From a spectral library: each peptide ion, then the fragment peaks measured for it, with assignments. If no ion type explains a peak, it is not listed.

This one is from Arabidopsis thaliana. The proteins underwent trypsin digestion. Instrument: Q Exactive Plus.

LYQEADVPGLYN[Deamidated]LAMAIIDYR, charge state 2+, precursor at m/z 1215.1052
1895.955 4% [y17] / 1824.911 6% [y16] / 1710.891 7% [y15 13C] / 1709.880 5% [y15] / 1610.827 100% [y14] / 1592.816 3% [y14-H2O]
1513.782 4% [y13] / 1343.670 11% [y11] / 1180.606 14% [y10] / 1065.579 26% [y9] / 952.496 8% [y8] / 881.453 5% [y7]
819.384 8% [b7] / 750.415 4% [y6] / 720.318 14% [b6] / 679.376 3% [y5] / 605.296 4% [b5] / 566.293 4% [y4]
534.256 5% [b4] / 492.210 3% [int(YQEA)] / 453.209 6% [y3] / 444.173 9% [int(QEAD)] / 421.172 4% [int(YQE)] / 415.184 4% [int(EADV)]
405.213 7% [b3] / 338.182 34% [y2] / 329.145 7% [int(QEA)] / 292.129 6% [int(YQ)] / 277.154 4% [b2] / 258.109 7% [int(QE)]
249.159 5% [a2] / 175.119 8% [y1]
Conf.: almost certain

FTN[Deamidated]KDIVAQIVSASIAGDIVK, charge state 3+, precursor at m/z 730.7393
1172.665 10% [y12] / 1131.592 26% [b10] / 1059.609 39% [y11] / 1018.525 68% [b9] / 973.026 18% [b19 2+] / 960.537 100% [y10]
916.484 19% [b18 2+] / 890.444 17% [b8] / 873.505 36% [y9] / 821.442 9% [b16-H2O 2+] / 802.465 60% [y8] / 720.354 9% [b6]
715.443 30% [y7] / 659.349 15% [b12 2+] / 602.355 46% [y6] / 531.313 39% [y5] / 509.759 26% [b9 2+] / 357.174 14% [int(IAGD)]
249.120 21% [b2] / 246.179 18% [y2] / 229.116 9% [int(DI)] / 221.126 20% [a2] / 213.158 12% [int(IV)] / 201.124 29% [int(SI)]
200.102 15% [int(AQ)] / 187.107 9% [int(VS)] / 185.163 16% [int(IV-CO)] / 183.112 10% [int(SI-H2O)] / 173.127 21% [int(SI-CO)] / 159.077 11% [int(SA)]
Conf.: highly likely

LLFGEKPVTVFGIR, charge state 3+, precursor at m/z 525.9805
1016.629 6% [y9] / 967.563 2% [b9-H2O] / 888.530 100% [y8] / 871.510 4% [y8-NH3] / 791.479 6% [y7] / 731.929 4% [y13 2+]
692.410 13% [y6] / 675.383 26% [y12 2+] / 601.850 5% [y11 2+] / 591.361 12% [y5] / 508.818 8% [y9 2+] / 492.294 29% [y4]
475.268 3% [y4-NH3] / 462.236 3% [int(FGEK)] / 444.768 3% [y8 2+] / 345.225 11% [y3] / 334.140 11% [int(FGE)] / 318.180 2% [int(LFG)]
315.167 4% [int(GEK)] / 297.155 4% [int(GEK-H2O)] / 261.160 5% [int(LF)] / 258.145 4% [int(EK)] / 246.651 2% [y4 2+] / 240.134 21% [int(EK-H2O)]
233.165 8% [int(LF-CO)] / 227.176 25% [b2] / 205.098 10% [int(FG)] / 201.124 3% [int(VT)] / 199.181 75% [a2] / 197.129 4% [int(PV)]
187.072 2% [int(GE)] / 183.113 6% [int(VT-H2O)] / 175.119 10% [y1] / 173.129 6% [int(VT-CO)] / 171.113 2% [int(GI)] / 169.133 3% [int(PV-CO)]
159.077 2% [int(GE-CO)] / 158.093 2% [y1-NH3] / 143.117 3% [int(GI-CO)] / 120.081 40% [Imm-F]
Conf.: almost certain

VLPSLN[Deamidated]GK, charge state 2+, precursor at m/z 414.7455
616.331 64% [y6] / 598.321 8% [y6-H2O] / 519.278 20% [y5] / 501.266 3% [y5-H2O] / 470.226 2% [int(PSLN[Deamidated]G)] / 432.246 12% [y4]
365.210 1% [y7 2+] / 319.161 18% [y3] / 308.669 33% [y6 2+] / 301.150 2% [y3-H2O] / 299.664 1% [y6-H2O 2+] / 298.176 3% [int(LPS)]
280.166 4% [int(LPS-H2O)] / 213.160 26% [b2] / 204.135 23% [y2] / 201.124 1% [int(SL)] / 186.124 3% [y2-H2O] / 185.165 100% [a2]
185.092 11% [int(PS)] / 173.129 1% [int(SL-CO)] / 167.082 3% [int(PS-H2O)] / 157.097 5% [int(PS-CO)] / 147.113 5% [y1] / 130.087 2% [y1-NH3]
129.102 9% [y1-H2O] / 86.097 72% [Imm-L/I] / 84.081 7% [Imm-K-NH3] / 72.082 63% [Imm-V] / 70.066 41% [Imm-P]
Conf.: almost certain

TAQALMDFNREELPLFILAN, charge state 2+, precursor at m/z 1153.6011
1876.921 15% [b16] / 1729.849 14% [b15] / 1701.871 6% [a15] / 1519.722 100% [b13] / 1491.724 10% [a13] / 1406.639 42% [b12]
1277.594 6% [b11] / 1148.555 8% [b10] / 938.970 8% [b16 2+] / 865.934 12% [b15 2+ 13C] / 865.431 10% [b15 2+] / 809.390 21% [b14 2+ 13C]
808.887 18% [b14 2+] / 787.475 11% [y7] / 760.364 24% [b13 2+] / 751.358 7% [b13-H2O 2+] / 703.819 18% [b12 2+] / 655.417 10% [int(PLFILA)]
616.312 6% [b6] / 584.381 15% [int(PLFIL)] / 485.270 8% [b5] / 471.296 25% [int(LPLF)] / 430.265 6% [y4] / 374.242 8% [int(LFI)]
372.187 14% [b4] / 358.212 48% [int(PLF)] / 317.182 9% [y3] / 301.150 7% [b3] / 298.212 8% [int(ILA)] / 261.160 12% [int(LF)]
233.165 10% [int(LF-CO)] / 227.175 8% [int(IL)] / 211.144 36% [int(LP)] / 204.098 10% [y2] / 185.128 11% [int(AL)] / 183.149 25% [int(LP-CO)]
173.092 5% [b2]
Conf.: almost certain